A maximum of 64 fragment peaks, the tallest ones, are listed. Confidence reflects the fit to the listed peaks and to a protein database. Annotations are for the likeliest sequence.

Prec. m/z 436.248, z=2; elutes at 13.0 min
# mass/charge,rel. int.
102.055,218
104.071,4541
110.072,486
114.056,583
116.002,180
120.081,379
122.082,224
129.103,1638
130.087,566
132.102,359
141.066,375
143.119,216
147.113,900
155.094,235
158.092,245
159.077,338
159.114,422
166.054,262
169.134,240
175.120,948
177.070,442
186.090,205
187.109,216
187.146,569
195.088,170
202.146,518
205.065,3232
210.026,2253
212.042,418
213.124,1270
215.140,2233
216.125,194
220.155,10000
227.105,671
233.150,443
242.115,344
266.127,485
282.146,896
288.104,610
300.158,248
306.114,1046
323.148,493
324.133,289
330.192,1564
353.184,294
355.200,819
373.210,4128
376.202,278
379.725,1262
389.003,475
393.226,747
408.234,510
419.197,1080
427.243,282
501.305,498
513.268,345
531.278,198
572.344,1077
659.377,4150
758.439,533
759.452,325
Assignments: 147.113 [y1], 373.210 [y3], 501.305 [y4], 572.344 [y5], 659.377 [y6], 330.192 [y6^2], 758.439 [y7], 379.725 [y7^2], 114.056 [b1], 213.124 [b2], 300.158 [b3], 129.103 [y1-18], 130.087 [y1-17], 355.200 [y3-18], 282.146 [b3-18], 353.184 [b4-18], 427.243 [parent-18^2], 102.055 [imm E]
Sequence: [Acetyl]-AVSAKPEK [0.99]
Modified residues: acetylation on the N-terminus; Formula: C38H66N10O13; Explained intensity: 35%; Bond coverage: 6 of 7; Order not fixed by the main ion series: P6-E7

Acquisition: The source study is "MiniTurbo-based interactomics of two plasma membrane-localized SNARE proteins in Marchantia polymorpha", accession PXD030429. Biological source: Marchantia polymorpha. Digestion protease: trypsin. Spectra from Q Exactive, fragmentation method HCD.